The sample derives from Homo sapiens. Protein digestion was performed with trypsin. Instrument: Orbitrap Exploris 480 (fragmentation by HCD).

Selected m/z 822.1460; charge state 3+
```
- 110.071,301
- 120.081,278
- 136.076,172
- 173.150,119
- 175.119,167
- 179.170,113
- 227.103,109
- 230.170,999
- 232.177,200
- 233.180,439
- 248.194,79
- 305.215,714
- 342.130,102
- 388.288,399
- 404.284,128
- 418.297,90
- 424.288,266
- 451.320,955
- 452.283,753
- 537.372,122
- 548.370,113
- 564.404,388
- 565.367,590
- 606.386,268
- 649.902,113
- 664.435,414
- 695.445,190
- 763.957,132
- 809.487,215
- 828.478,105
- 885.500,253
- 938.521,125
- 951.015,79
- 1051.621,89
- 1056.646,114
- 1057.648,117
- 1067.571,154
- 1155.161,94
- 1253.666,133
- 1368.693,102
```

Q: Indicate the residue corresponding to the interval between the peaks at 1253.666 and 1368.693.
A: gap=115.027; residue=aspartate (D); residue mass=115.027

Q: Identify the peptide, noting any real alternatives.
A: [TMTpro]-FIVK[TMTpro]DSVEENMLK[TMTpro]
Probability: 99%

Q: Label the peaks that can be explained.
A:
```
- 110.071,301 ?
- 120.081,278 Imm-F
- 136.076,172 ?
- 173.150,119 ?
- 175.119,167 ?
- 179.170,113 ?
- 227.103,109 ?
- 230.170,999 ?
- 232.177,200 ?
- 233.180,439 ?
- 248.194,79 ?
- 305.215,714 intact tag
- 342.130,102 ?
- 388.288,399 ?
- 404.284,128 ?
- 418.297,90 ?
- 424.288,266 a(1)
- 451.320,955 y(1)
- 452.283,753 b(1)
- 537.372,122 a(2)
- 548.370,113 ?
- 564.404,388 y(2)
- 565.367,590 b(2)
- 606.386,268 b(5)++
- 649.902,113 b(6)++
- 664.435,414 b(3)
- 695.445,190 y(3)
- 763.957,132 b(8)++
- 809.487,215 y(4)
- 828.478,105 b(9)++
- 885.500,253 b(10)++
- 938.521,125 y(5)
- 951.015,79 b(11)++
- 1051.621,89 ?
- 1056.646,114 ?
- 1057.648,117 ?
- 1067.571,154 y(6)
- 1155.161,94 ?
- 1253.666,133 y(8)
- 1368.693,102 y(9)
```

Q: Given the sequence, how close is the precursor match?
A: Taking 822.1482 as the calculated m/z, the error equals -2.7 ppm.